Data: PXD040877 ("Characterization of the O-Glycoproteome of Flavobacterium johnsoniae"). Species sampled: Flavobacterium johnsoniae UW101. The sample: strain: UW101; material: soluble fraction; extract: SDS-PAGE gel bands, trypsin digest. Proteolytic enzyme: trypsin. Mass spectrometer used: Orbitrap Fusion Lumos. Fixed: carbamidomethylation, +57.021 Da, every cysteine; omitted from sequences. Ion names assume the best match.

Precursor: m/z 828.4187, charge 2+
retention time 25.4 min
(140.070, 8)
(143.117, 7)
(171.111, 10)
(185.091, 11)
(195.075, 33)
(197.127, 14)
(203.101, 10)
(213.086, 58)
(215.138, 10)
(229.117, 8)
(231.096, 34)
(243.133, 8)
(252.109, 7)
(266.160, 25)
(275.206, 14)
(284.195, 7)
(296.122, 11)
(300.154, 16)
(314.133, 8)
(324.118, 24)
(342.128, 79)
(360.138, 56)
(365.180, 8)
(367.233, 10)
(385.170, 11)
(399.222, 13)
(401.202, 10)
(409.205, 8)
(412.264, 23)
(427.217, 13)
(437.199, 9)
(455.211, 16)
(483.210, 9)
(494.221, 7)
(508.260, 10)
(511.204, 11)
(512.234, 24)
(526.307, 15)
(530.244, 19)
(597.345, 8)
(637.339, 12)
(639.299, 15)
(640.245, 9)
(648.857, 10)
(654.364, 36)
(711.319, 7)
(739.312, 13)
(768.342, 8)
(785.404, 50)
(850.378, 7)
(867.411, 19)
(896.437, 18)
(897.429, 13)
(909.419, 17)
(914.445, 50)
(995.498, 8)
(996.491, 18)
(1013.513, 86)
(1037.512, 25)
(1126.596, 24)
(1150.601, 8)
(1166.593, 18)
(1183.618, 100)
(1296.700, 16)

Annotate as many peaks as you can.
y2+: 275.21
y3+: 412.26
y4+: 526.31
y5+: 597.35
y6+: 654.36
y7+: 785.40
y8+: 914.45
y9+: 1013.51
y10+: 1126.60
y11+: 1183.62
y12+: 1296.70
y12++: 648.86
b2+: 231.10
b3+: 360.14
b5+: 530.24
y6-NH3+: 637.34
y8-H2O+: 896.44
y9-H2O+: 995.50
y9-NH3+: 996.49
y11-NH3+: 1166.59
b2-H2O+: 213.09
b3-H2O+: 342.13
b4-H2O+: 455.21
b5-H2O+: 512.23
a2+: 203.10
IG-CO internal: 143.12
IG internal: 171.11
EI-CO internal: 215.14
VE internal: 229.12
EI internal: 243.13
NH internal: 252.11
HK internal: 266.16
IGI internal: 284.20
EIG internal: 300.15
GIVE internal: 399.22
TEIG internal: 401.20

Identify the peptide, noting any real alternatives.
ETEIGIVEMGANHKK (confidence 0.99)

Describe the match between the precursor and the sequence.
m/z (calc) = 828.4247; error = -7.2 ppm.

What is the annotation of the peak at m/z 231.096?
m/z 231.096 represents b2+, namely the first 2 residues (ET), charge 1+.